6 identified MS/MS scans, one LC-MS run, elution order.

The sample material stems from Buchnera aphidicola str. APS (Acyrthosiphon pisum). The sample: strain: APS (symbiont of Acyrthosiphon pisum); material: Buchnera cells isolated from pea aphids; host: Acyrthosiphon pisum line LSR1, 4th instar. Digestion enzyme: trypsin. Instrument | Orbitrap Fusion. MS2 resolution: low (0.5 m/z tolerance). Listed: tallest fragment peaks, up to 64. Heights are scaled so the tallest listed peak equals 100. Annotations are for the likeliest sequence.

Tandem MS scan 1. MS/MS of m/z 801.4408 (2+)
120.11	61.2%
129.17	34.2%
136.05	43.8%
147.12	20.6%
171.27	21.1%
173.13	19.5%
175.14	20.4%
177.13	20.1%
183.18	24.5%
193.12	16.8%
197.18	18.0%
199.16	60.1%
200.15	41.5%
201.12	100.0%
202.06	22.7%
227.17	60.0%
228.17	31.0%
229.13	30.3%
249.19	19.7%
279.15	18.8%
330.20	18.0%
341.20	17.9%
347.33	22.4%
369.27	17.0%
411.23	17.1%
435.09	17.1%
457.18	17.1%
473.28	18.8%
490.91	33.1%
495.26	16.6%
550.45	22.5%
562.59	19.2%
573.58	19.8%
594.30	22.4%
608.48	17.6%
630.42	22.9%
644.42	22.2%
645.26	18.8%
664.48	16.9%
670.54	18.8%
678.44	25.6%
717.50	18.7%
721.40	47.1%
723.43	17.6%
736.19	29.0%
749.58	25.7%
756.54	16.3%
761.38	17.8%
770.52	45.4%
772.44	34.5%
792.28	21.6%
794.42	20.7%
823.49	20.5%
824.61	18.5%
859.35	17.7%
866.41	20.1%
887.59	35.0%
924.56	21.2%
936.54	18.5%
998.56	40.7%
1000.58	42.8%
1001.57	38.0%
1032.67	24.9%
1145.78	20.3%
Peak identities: 129.17 = y1-H2O, 147.12 = y1, 457.18 = b4, 473.28 = y8++, 573.58 = y10++, 630.42 = y5, 717.50 = y6, 772.44 = b7, 1032.67 = y9, 1145.78 = y10
Candidate sequences:
#1 NINDISDISELLKK	99%
Formula: C69H120N18O25

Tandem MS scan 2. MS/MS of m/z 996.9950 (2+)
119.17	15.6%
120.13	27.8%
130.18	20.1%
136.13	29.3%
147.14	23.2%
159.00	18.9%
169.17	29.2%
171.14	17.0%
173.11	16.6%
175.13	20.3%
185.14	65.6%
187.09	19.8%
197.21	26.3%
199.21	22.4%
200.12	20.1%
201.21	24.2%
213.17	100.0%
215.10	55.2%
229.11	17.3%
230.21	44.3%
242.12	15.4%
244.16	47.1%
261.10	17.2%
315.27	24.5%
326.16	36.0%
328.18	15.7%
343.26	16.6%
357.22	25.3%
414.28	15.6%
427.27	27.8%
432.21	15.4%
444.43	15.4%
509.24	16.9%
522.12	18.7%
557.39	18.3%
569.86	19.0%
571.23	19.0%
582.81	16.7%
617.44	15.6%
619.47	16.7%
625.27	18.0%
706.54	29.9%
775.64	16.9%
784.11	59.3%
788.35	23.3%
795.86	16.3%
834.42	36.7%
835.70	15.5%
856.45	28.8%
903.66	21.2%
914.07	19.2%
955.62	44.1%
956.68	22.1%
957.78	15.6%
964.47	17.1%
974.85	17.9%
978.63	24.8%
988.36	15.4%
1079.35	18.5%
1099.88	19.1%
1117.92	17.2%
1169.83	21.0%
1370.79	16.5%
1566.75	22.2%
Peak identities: 136.13 = immonium Y, 147.14 = y1, 185.14 = a2, 213.17 = b2, 244.16 = y2, 326.16 = b3, 357.22 = y3, 427.27 = b4, 617.44 = y5, 784.11 = y14++, 834.42 = y15++, 1566.75 = y14
Candidate sequences:
#1 LVITPVDGSDSYEEMIPK	99%
Formula: C88H141N19O31S

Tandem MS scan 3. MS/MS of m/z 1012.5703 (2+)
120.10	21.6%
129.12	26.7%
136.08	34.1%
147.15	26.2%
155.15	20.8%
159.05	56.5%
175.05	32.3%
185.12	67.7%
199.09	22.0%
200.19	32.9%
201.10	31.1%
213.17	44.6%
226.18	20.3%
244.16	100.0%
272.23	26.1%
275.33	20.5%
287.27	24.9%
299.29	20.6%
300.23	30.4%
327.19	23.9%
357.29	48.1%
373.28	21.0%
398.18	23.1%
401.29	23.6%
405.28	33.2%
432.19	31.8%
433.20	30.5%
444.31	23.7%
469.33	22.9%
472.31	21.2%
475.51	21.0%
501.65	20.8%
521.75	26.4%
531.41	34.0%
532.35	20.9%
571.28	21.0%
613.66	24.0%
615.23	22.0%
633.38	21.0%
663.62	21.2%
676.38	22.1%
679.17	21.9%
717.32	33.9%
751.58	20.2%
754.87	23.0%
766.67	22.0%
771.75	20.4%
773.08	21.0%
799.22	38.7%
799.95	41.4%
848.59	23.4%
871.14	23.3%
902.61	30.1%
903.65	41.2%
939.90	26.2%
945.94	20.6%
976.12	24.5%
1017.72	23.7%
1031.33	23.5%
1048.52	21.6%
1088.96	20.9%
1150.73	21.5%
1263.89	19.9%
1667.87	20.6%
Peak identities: 120.10 = immonium F, 129.12 = y1-H2O, 147.15 = y1, 159.05 = immonium W, 226.18 = y2-H2O, 244.16 = y2, 357.29 = y3, 405.28 = b3, 472.31 = y4, 571.28 = b5-H2O, 676.38 = b6, 903.65 = y17++, 1048.52 = y10, 1667.87 = b16
Candidate sequences:
#1 AFWLASSGRPGPIVIDLPK	85%
#2 another sequence or form	15%
Formula: C96H150N24O24

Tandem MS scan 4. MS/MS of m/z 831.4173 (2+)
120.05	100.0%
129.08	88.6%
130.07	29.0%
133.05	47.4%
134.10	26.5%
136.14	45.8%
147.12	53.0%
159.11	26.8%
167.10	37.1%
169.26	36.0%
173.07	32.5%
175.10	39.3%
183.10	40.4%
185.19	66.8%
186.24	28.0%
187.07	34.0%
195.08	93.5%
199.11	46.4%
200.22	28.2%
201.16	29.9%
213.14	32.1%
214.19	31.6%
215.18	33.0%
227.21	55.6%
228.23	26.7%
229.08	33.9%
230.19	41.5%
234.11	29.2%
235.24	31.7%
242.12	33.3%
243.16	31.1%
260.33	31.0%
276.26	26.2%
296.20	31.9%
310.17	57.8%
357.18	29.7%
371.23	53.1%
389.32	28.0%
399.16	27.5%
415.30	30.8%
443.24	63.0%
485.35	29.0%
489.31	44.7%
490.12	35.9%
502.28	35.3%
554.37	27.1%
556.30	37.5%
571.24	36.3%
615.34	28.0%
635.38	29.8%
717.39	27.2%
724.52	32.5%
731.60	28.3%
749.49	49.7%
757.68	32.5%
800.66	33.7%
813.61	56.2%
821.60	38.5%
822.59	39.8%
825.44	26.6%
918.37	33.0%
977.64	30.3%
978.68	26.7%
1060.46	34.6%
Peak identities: 120.05 = immonium F, 129.08 = y1-H2O, 147.12 = y1, 167.10 = a2, 195.08 = b2, 260.33 = y2, 310.17 = b3, 489.31 = y4, 571.24 = b5, 749.49 = y6, 822.59 = p-H2O++, 1060.46 = b9
Candidate sequences:
#1 GHDFNLNDFLTQIK	99%
Formula: C75H112N20O23

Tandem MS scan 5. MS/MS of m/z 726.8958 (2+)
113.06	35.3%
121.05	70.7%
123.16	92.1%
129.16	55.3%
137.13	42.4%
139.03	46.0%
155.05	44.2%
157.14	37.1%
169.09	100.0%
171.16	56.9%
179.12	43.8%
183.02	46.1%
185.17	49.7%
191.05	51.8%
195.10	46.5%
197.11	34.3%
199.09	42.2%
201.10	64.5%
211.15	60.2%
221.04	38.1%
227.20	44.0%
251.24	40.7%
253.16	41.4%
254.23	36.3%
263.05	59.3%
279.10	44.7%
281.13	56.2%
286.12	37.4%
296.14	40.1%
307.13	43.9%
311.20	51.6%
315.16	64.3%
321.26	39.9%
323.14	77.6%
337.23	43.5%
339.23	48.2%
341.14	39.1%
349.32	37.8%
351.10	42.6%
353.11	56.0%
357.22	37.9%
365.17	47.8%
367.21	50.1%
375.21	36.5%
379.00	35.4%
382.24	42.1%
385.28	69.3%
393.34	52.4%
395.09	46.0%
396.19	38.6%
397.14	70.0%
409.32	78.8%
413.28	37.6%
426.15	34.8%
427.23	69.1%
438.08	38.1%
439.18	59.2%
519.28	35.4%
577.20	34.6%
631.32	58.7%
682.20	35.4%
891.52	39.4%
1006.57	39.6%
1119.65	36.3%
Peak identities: 221.04 = b2, 413.28 = y3-H2O, 631.32 = y5, 891.52 = y7, 1006.57 = y8, 1119.65 = y9
Candidate sequences:
#1 YGLIDFILSQRQ	90%
Formula: C67H105N17O19

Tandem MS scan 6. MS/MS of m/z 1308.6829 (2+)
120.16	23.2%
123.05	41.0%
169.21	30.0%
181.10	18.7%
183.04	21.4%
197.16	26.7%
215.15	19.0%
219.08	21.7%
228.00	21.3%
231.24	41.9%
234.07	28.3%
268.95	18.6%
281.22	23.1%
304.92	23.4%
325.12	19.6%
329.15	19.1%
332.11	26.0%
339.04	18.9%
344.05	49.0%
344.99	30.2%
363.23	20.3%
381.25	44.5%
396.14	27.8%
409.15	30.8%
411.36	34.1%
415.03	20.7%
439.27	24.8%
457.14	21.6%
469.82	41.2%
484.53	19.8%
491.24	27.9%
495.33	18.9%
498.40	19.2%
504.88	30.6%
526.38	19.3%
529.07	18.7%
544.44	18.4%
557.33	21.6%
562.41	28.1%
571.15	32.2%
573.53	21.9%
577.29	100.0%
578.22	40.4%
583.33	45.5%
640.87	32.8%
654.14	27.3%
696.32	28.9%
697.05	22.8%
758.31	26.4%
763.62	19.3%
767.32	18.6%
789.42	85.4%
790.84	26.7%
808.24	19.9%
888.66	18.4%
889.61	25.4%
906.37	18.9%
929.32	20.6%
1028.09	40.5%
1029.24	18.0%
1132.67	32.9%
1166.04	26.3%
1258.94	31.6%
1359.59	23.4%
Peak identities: 120.16 = immonium F, 231.24 = b2, 234.07 = y2, 344.05 = b3, 363.23 = y3-H2O, 381.25 = y3, 491.24 = b4, 544.44 = b5-H2O, 562.41 = b5, 577.29 = y5, 578.22 = y5 M+1, 789.42 = y7, 888.66 = y8 or a9, 1028.09 = y19++, 1132.67 = y10, 1359.59 = y12
Candidate sequences:
#1 TEIFAPLSGDIINIEDVPDPVFSK	90%
Formula: C120H186N26O39